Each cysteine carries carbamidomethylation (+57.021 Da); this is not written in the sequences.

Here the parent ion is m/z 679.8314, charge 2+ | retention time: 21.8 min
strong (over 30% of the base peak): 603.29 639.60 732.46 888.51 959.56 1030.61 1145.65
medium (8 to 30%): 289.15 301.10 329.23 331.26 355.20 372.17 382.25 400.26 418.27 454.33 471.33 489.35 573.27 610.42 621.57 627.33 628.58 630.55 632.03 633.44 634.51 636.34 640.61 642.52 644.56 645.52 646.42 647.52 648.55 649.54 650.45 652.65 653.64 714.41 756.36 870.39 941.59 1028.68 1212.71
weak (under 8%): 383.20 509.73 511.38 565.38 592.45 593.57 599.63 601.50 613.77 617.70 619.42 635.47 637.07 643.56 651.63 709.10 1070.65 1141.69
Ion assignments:
- y8, 888.51
- y7, 732.46
- y9, 959.56
- y11, 1145.65
- y6, 603.29
- y10, 1030.61
- y12^2, 630.55
- b6, 627.33
- b3, 329.23
- a4, 372.17
- b4, 400.26
- y11^2, 573.27
- y5, 489.35
- b7, 756.36
- y3, 289.15
- y4, 418.27
- b6-NH3, 610.42
- b12, 1212.71
- b8, 870.39
- b4-H2O, 382.25
- b9 or y9-H2O, 941.59
- b5-NH3, 454.33
- b5, 471.33
- y7-H2O, 714.41
- b11, 1141.69
- b10, 1070.65
Best candidate: VNDAAK[+27.9949]ENAEAAK
Chance of being right: 90%
PTMs: formylation on K6
Calculated mass: 1357.6474 Da
Cleavages seen: 12 of 12
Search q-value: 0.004
Measured neutral mass: 1357.648 Da
Order taken from the database: none

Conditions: Peptides were generated by digestion with trypsin. Fragment m/z values are accurate only to about 0.5.